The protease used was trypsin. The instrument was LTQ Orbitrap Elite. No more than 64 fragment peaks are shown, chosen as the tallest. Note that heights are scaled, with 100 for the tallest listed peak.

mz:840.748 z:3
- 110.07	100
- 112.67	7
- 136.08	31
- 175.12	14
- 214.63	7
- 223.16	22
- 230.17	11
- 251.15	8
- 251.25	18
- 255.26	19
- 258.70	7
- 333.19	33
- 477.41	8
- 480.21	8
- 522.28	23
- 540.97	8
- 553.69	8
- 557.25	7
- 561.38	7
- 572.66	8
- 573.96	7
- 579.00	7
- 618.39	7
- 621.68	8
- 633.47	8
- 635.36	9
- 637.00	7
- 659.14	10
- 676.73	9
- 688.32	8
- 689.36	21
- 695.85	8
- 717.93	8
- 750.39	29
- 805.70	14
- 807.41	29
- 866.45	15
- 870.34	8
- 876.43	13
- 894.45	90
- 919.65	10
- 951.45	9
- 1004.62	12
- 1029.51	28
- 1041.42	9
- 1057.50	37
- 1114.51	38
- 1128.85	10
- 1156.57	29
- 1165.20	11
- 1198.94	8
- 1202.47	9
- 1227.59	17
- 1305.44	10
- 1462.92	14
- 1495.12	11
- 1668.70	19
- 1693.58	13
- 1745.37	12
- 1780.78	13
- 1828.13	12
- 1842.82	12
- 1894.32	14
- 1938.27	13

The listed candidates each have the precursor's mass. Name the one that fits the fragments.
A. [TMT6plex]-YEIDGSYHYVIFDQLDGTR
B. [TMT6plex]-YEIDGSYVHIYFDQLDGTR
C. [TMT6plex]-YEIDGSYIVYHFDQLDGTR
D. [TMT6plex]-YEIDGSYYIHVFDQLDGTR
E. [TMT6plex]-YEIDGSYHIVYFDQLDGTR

Selected: B, [TMT6plex]-YEIDGSYVHIYFDQLDGTR.

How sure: secure
Labelled peaks: 110.07 -> immonium H, 136.08 -> immonium Y, 175.12 -> y1, 223.16 -> int HI-28, 230.17 -> cleaved tag, 251.15 -> int HI, 333.19 -> y3, 522.28 -> b2, 635.36 -> b3, 689.36 -> y6, 750.39 -> b4, 807.41 -> b5, 866.45 -> a6, 876.43 -> b6-18, 894.45 -> b6, 951.45 -> y8, 1029.51 -> a7, 1057.50 -> b7, 1114.51 -> y9, 1156.57 -> b8, 1227.59 -> y10